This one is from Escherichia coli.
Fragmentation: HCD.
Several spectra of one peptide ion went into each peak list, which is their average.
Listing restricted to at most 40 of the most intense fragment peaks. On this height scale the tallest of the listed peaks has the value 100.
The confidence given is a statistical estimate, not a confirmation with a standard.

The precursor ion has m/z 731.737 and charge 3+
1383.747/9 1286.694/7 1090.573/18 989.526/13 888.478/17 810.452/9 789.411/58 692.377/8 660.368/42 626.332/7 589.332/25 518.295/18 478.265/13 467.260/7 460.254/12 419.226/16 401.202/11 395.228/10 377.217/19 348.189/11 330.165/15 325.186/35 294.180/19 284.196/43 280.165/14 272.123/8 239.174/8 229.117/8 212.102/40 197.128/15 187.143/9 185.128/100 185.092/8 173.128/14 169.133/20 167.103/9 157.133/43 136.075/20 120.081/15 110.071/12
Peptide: AIVMPNLAPPVTTVEAAVAYR(+10.01)
ID confidence: 0.99
Chemical formula: C93[13C]6H163N21[15N]4O28S | Source protein: Dihydroorotase (pyrC, P05020) | Protein positions: 40-60 | Species: Escherichia coli | Stretches of unproven order: A1-I2, M4-N6, L7-A8, P10-V11, Y20-R21
Interpreted peaks: 348.189 -> y2; 419.226 -> y3; 518.295 -> y4; 589.332 -> y5; 660.368 -> y6; 789.411 -> y7; 888.478 -> y8; 989.526 -> y9; 1090.573 -> y10; 1286.694 -> y12; 1383.747 -> y13; 692.377 -> y13²⁺; 185.128 -> b2; 284.196 -> b3; 626.332 -> b6; 810.452 -> b8; 157.133 -> a2; 169.133 -> PV-CO internal; 197.128 -> PV internal; 212.102 -> PN internal; 229.117 -> VE internal; 272.123 -> EAA internal; 294.180 -> PPV internal; 325.186 -> PNL internal; 330.165 -> TVE internal; 395.228 -> PPVT internal; 401.202 -> TVEA internal; 136.075 -> imm(Y)